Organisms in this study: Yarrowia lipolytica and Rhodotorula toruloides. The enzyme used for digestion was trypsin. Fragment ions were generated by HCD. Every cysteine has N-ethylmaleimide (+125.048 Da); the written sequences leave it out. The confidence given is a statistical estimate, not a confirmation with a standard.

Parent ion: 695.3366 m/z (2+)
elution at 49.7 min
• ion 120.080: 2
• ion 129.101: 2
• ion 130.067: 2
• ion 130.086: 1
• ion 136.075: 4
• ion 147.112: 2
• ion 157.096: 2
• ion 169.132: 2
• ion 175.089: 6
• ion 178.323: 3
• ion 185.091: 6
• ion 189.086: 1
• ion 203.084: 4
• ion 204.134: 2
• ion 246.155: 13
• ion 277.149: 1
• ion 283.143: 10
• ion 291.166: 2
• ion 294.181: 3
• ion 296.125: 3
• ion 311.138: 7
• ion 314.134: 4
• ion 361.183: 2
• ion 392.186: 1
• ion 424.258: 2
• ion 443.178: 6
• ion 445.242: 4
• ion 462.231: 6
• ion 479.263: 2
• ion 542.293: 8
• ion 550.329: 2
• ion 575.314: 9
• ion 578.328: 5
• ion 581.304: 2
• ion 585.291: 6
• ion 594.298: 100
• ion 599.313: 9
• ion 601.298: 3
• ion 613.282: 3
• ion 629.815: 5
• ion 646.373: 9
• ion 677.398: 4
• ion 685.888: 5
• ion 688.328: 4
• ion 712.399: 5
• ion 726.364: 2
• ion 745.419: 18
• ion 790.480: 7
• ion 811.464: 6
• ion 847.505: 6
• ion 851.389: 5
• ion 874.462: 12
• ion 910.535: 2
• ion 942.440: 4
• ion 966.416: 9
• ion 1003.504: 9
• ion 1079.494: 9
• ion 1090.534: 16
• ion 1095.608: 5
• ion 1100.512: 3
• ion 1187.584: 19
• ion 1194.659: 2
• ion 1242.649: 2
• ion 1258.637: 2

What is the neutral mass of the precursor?
Result 1388.659 Da; calc: (m/z − 1.00728) × 2.

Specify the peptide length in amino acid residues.
Length: 13 residues.

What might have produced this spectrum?
MAPSEEGLLTDAR 99%

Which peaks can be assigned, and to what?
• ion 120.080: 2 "none"
• ion 129.101: 2 "none"
• ion 130.067: 2 "none"
• ion 130.086: 1 "none"
• ion 136.075: 4 "none"
• ion 147.112: 2 "none"
• ion 157.096: 2 "int. PS-CO"
• ion 169.132: 2 "none"
• ion 175.089: 6 "a2"
• ion 178.323: 3 "none"
• ion 185.091: 6 "int. PS"
• ion 189.086: 1 "none"
• ion 203.084: 4 "b2"
• ion 204.134: 2 "none"
• ion 246.155: 13 "y2"
• ion 277.149: 1 "none"
• ion 283.143: 10 "none"
• ion 291.166: 2 "none"
• ion 294.181: 3 "none"
• ion 296.125: 3 "int. PSE-H2O"
• ion 311.138: 7 "none"
• ion 314.134: 4 "int. PSE"
• ion 361.183: 2 "y3"
• ion 392.186: 1 "none"
• ion 424.258: 2 "none"
• ion 443.178: 6 "int. PSEE"
• ion 445.242: 4 "none"
• ion 462.231: 6 "y4"
• ion 479.263: 2 "none"
• ion 542.293: 8 "none"
• ion 550.329: 2 "none"
• ion 575.314: 9 "y5"
• ion 578.328: 5 "none"
• ion 581.304: 2 "none"
• ion 585.291: 6 "y11-H2O^2+"
• ion 594.298: 100 "y11^2+"
• ion 599.313: 9 "none"
• ion 601.298: 3 "none"
• ion 613.282: 3 "int. PSEEGL"
• ion 629.815: 5 "y12^2+"
• ion 646.373: 9 "none"
• ion 677.398: 4 "none"
• ion 685.888: 5 "none"
• ion 688.328: 4 "none"
• ion 712.399: 5 "none"
• ion 726.364: 2 "none"
• ion 745.419: 18 "y7"
• ion 790.480: 7 "none"
• ion 811.464: 6 "none"
• ion 847.505: 6 "none"
• ion 851.389: 5 "none"
• ion 874.462: 12 "y8"
• ion 910.535: 2 "none"
• ion 942.440: 4 "none"
• ion 966.416: 9 "none"
• ion 1003.504: 9 "y9"
• ion 1079.494: 9 "none"
• ion 1090.534: 16 "y10"
• ion 1095.608: 5 "none"
• ion 1100.512: 3 "none"
• ion 1187.584: 19 "y11"
• ion 1194.659: 2 "none"
• ion 1242.649: 2 "none"
• ion 1258.637: 2 "y12"
Likely co-fragmented peptide: FYIDYSGPANDK (2+), giving 147.112 is y1, 311.138 is b2, 688.328 is y7, 851.389 is y8, 966.416 is y9, 1079.494 is y10